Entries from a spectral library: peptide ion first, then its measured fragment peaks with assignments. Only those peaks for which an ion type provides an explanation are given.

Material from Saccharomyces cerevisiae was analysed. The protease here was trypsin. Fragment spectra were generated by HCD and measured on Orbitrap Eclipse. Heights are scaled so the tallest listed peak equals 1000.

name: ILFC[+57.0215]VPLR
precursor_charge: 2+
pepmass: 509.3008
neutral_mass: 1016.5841
mz_values: [120.08,175.12,199.18,227.18,232.11,233.17,260.11,261.16,280.11,308.11,322.68,368.23,385.26,396.22,407.18,421.19,484.32,644.36,791.42,904.51]
intensity_values: [162,57,447,217,13,86,12,26,13,78,15,80,223,47,17,14,195,420,1000,216]
label: ["immonium F","y1","a2","b2","internal C[+57.0215]V-CO","internal LF-CO","internal C[+57.0215]V","internal LF","internal FC[+57.0215]-CO","internal FC[+57.0215]","y5^2","y3-NH3","y3","y6^2","internal FC[+57.0215]V","internal LFC[+57.0215]","y4","y5","y6","y7"]
Probability: 0.99